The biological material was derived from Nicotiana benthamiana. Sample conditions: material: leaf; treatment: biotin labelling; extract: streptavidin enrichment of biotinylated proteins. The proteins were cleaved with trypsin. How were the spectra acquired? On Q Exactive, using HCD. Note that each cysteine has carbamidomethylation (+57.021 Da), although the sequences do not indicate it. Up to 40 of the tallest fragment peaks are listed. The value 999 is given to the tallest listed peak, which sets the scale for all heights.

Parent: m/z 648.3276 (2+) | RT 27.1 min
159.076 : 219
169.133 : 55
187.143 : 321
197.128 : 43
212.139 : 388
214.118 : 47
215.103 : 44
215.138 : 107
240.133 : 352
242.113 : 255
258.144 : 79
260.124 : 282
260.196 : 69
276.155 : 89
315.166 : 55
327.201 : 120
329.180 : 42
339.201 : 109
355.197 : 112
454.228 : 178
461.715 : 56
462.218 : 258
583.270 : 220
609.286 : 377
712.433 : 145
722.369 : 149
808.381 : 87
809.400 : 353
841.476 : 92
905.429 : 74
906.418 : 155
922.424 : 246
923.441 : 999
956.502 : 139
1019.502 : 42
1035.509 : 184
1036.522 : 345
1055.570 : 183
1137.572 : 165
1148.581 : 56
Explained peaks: 923.441 y8; 609.286 y5; 809.400 y7; 1036.522 y9; 187.143 internal-TI-CO; 260.124 b3; 462.218 y4; 242.113 b3-H2O; 159.076 b2; 1137.572 y10; 906.418 y8-NH3; 722.369 y6; 355.197 b4-H2O; 215.138 internal-TI; 276.155 y2; 258.144 y2-H2O; 905.429 y8-H2O; 315.166 internal-INS; 197.128 internal-TI-H2O; 1019.502 y9-NH3; 329.180 internal-TIN
Call: SATINSIFGEEK
Confidence in the match: 99%
Competing matches: n/a
Formula: C56H90N14O21
Bond coverage: 8 of 11
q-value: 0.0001
Precursor neutral mass: 1294.641 Da
Order not fixed by the main ion series: S1-A2, G9-E10, E11-K12